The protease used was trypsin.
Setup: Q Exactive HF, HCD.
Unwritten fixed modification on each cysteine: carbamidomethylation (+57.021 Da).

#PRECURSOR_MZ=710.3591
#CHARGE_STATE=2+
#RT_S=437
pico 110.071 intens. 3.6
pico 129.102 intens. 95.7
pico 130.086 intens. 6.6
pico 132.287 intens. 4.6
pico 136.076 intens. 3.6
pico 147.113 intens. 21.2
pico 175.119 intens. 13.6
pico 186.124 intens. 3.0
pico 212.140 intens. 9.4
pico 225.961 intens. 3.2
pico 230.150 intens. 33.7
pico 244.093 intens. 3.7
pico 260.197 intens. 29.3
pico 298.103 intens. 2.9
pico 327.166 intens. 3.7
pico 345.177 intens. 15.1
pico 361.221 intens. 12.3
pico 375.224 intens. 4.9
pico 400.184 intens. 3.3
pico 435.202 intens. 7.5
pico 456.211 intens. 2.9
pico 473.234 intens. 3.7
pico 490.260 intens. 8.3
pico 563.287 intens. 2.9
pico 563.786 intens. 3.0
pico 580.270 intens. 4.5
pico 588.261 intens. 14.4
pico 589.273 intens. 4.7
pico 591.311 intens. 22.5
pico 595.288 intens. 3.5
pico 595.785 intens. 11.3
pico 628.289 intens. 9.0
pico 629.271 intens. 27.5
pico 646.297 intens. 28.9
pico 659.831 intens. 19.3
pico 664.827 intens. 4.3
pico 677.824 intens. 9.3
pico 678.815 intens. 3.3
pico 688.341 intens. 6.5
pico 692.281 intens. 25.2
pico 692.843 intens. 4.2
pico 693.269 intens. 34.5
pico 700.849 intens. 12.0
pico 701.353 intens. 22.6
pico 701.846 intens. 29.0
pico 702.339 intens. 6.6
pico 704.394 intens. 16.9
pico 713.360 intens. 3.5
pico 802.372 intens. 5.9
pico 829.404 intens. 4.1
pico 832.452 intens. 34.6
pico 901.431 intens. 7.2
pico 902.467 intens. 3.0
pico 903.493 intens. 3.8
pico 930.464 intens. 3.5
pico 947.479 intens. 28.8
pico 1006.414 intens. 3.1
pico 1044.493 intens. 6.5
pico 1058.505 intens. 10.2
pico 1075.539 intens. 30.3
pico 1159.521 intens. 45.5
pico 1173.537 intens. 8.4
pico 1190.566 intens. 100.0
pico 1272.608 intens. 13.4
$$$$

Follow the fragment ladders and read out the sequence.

Precursor m/z = 710.3591, charge = 2+, neutral mass = 1418.704 Da.

Reading the y ions from the C-terminus, with water plus a proton (19.018) as the start:
y1 175.119: +156.101 = R
y3 361.221: +186.102 = possibly S + V (order not shown)
y4 490.260: +129.039 = E
y5 591.311: +101.051 = T
y6 704.394: +113.083 = L/I
y7 832.452: +128.058 = Q
y8 947.479: +115.027 = D
y9 1075.539: +128.060 = Q
y10 1190.566: +115.027 = D
Last y -> MH+ (whole peptide): 229.14 = possibly K + T (order not shown)

b ions, from the N-terminus, starting at a proton (1.007):
b2 230.150: +229.143 = possibly K + T (order not shown)
b3 345.177: +115.027 = D
b4 473.234: +128.057 = Q
b5 588.261: +115.027 = D
b7 829.404: +241.143 = possibly L/I + Q (order not shown)

Reading, N- to C-terminus: <229.143>DQDQLTE<186.102>R (unresolved stretches are given as masses). Mass does not tell L from I, so L stands for either.

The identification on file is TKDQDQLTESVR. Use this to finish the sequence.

The gap of 229.143 is TK, calculated 229.143.
The gap of 186.102 is SV, calculated 186.100.
Calculated mass 1418.700 Da; observed 1418.704 Da.

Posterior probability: 99%
Annotation: y(1) = 175.119; b(2)-H2O = 212.140; b(2) = 230.150; internal DQ = 244.093; b(3)-H2O = 327.166; b(3) = 345.177; y(3) = 361.221; b(4)-NH3 = 456.211; b(4) = 473.234; y(4) = 490.260; b(5) = 588.261; y(5) = 591.311; y(10)²⁺ = 595.785; y(11)²⁺ = 659.831; parent-H2O²⁺ = 701.353; parent-NH3²⁺ = 701.846; y(6) = 704.394; b(7) = 829.404; y(7) = 832.452; y(8) = 947.479; y(9)-NH3 = 1058.505; y(9) = 1075.539; y(10)-NH3 = 1173.537; y(10) = 1190.566